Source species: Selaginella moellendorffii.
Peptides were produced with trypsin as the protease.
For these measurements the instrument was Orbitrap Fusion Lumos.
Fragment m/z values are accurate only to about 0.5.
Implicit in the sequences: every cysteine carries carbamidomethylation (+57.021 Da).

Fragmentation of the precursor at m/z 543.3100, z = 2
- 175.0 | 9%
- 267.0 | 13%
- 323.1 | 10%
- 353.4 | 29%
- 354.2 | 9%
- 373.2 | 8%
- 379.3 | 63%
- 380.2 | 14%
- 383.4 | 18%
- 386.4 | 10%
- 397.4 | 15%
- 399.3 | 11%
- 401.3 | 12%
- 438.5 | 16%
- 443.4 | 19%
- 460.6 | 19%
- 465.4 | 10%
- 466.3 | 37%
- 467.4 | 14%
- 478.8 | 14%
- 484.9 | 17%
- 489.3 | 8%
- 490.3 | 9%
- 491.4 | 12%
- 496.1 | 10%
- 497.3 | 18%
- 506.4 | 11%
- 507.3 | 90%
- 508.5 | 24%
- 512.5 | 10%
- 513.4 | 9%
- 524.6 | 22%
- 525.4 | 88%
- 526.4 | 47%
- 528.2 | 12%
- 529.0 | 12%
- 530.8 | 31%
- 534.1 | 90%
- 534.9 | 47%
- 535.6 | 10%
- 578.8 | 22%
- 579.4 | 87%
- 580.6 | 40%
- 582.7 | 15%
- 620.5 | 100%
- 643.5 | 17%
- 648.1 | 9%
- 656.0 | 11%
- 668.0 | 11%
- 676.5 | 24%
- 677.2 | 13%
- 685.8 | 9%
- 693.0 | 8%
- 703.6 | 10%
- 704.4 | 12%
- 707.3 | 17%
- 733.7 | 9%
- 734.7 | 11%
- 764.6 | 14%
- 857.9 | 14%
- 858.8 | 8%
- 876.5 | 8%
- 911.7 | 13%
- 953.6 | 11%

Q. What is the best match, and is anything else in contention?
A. [Gln->pyro-Glu]-QLQILQGFR (confidence 0.99)

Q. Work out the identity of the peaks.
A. 379.3 = y3 | 507.3 = y4 | 620.5 = y5 | 353.4 = b3 | 466.3 = b4 | 579.4 = b5 | 764.6 = b7 | 911.7 = b8 | 490.3 = y4-NH3 | 534.1 = precursor-H2O²⁺ | 354.2 = b3 13C | 380.2 = y3 13C | 467.4 = b4 13C | 508.5 = y4 13C | 580.6 = b5 13C

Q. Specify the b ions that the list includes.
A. b3, b4, b5, b7 and b8.

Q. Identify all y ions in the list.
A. y3, y4 and y5.